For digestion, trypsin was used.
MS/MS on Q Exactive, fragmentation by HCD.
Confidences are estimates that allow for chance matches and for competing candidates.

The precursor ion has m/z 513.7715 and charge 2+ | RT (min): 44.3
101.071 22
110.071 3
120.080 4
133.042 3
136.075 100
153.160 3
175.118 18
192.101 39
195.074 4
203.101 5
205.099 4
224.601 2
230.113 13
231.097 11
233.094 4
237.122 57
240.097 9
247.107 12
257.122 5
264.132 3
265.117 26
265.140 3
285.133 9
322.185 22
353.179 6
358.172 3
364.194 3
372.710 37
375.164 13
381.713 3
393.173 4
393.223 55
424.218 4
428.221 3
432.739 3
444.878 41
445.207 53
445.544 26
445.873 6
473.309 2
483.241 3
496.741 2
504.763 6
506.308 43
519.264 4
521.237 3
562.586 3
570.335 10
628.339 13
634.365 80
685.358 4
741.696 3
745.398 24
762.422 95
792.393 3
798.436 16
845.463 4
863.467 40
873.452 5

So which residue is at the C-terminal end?
R, arginine.

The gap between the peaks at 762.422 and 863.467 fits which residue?
The gap amounts to 101.045; the matching residue is threonine (T) at residue mass 101.048.

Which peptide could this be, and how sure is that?
#1 YTQQLAFR	confident

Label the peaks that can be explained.
| m/z | ion |
|---|---|
| 101.071 | imm Q |
| 120.080 | imm F |
| 136.075 | imm Y |
| 175.118 | y1 |
| 230.113 | internal TQ |
| 237.122 | a2 |
| 247.107 | b2-H2O |
| 257.122 | internal QQ |
| 265.117 | b2 |
| 322.185 | y2 |
| 358.172 | internal TQQ |
| 375.164 | b3-H2O |
| 381.713 | y6 2+ |
| 393.173 | b3 |
| 393.223 | y3 |
| 504.763 | parent-H2O 2+ |
| 506.308 | y4 |
| 521.237 | b4 |
| 634.365 | y5 |
| 745.398 | y6-NH3 |
| 762.422 | y6 |
| 845.463 | y7-H2O |
| 863.467 | y7 |

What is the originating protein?
Complement C3 (C3, P01024), residues 1053 to 1060; number of other genes with the same peptide: 1.

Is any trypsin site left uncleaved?
There are none.

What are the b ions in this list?
b2, b3 and b4.